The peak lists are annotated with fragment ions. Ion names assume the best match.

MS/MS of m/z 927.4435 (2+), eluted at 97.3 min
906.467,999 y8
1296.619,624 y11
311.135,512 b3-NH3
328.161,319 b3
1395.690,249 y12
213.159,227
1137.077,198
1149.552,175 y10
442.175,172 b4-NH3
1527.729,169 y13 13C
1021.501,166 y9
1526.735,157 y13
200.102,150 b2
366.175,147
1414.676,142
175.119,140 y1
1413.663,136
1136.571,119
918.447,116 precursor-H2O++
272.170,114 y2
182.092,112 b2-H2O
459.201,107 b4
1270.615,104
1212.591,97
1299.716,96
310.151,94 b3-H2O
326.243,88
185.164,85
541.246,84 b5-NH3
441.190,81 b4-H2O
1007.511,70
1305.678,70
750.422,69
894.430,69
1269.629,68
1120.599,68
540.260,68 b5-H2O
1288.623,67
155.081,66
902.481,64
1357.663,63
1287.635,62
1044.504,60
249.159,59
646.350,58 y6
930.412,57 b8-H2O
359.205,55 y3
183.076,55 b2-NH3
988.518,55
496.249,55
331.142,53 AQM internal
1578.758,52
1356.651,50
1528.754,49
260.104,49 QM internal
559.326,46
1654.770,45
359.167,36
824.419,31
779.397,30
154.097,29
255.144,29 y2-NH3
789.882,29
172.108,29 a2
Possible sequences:
1) QAQMVFQDPYSSLSPR - 0.99
Matched intensity: 64% | Bonds covered: 11 of 15 | Protein match: ABC transporter (SPO0561, V5UZC4) | Location: 374-389 | Species: Ruegeria pomeroyi | Observed mass: 1852.872 Da
Further peaks fit a co-eluting peptide: VLIIGSGPAGYTAGVYASR [z=2] - 213.16 -> b2, 326.24 -> b3, 496.25 -> y4, 1044.50 -> y10, 1269.63 -> y13, 1356.65 -> y14

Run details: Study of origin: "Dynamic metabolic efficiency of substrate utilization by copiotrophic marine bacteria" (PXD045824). Species listed for the study: Alteromonas macleodii and Ruegeria pomeroyi DSS-3. The sample: strain: DSS-3; material: cells; medium: acetate. The proteins were cleaved with trypsin. Note that the instrument was Orbitrap Fusion.